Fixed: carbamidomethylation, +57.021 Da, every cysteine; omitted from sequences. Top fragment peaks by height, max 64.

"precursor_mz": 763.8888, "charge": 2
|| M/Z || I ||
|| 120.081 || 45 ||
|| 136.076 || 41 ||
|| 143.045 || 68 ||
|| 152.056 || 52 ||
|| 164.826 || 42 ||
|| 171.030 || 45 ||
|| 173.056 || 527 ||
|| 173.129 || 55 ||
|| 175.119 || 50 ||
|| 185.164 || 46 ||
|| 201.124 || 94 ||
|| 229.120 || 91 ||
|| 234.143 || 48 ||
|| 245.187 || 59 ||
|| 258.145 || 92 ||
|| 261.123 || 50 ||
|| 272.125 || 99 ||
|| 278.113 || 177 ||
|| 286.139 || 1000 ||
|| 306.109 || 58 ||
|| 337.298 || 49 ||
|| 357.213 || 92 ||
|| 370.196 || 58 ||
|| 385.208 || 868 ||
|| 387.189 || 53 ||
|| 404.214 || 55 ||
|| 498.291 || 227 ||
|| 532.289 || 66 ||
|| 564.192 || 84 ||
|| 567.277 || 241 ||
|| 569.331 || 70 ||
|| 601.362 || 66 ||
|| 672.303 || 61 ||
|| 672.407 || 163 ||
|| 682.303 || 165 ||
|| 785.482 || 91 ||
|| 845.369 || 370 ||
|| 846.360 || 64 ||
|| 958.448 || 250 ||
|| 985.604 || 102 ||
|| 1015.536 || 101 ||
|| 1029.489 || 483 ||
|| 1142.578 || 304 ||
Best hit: (carb)-ELVLALYDYQEK 0.99
PTMs: carbamylation on the N-terminus; Mass error: -2.2 ppm; Intensity explained: 71%; Protein's organism: Homo sapiens
Fragment ions:
286.139  b2
385.208  b3
173.056  b1
1029.489  y8
845.369  y6
1142.578  y9
958.448  y7
567.277  y4
498.291  b4
682.303  y5
258.145  a2
357.213  a3
569.331  b5
404.214  y3
387.189  y3-NH3
136.076  Y immonium

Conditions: Sample source (organism): Homo sapiens. Recorded for this sample: run type: fraction series; strain: Hep3B; material: cells; health: hepatocellular carcinoma; method: Q Exactive, data-dependent LC-MS/MS; fraction: fraction 5. Fragmentation mode: HCD.